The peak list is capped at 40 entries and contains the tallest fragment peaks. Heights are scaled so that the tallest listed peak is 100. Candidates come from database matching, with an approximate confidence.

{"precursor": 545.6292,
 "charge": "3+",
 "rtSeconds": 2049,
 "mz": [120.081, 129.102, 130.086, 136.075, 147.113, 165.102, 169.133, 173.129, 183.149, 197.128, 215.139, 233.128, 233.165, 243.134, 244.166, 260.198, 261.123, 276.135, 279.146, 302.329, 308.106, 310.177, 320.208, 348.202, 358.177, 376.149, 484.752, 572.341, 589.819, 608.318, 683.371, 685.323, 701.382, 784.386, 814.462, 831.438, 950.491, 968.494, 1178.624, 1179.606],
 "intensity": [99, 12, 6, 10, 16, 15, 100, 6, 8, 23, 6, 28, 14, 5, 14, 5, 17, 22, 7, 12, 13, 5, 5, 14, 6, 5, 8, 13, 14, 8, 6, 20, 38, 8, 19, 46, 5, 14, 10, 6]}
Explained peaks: 129.10: y1-H2O, 130.09: y1-NH3, 136.08: immonium Y, 147.11: y1, 169.13: a2, 197.13: b2, 260.20: y2, 348.20: internal-PIH, 358.18: internal-PYP, 484.75: y8(2+), 589.82: y10(2+), 608.32: internal-PYPIH, 831.44: y7, 950.49: y8-H2O, 968.49: y8, 1178.62: y10
Likeliest peptide: PVPYPIHPSNC(cam)IIK, probability 90%
PTMs: carbamidomethylation on C11 | Chemical formula: C76H119N19O19S | Precursor mass error: +0.5 ppm | Cleavages seen: 6 of 13 | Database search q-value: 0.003 | Organism: Giardia duodenalis

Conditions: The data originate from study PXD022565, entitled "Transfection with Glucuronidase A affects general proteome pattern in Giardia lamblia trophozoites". The origin of the sample is Giardia duodenalis assemblage B. The sample: strain: WBC6; material: trophozoites; genotype: wild type (untransfected); medium: modified TYI-S-33. The proteins underwent trypsin digestion. MS2 spectra: HCD, acquired on Q Exactive HF.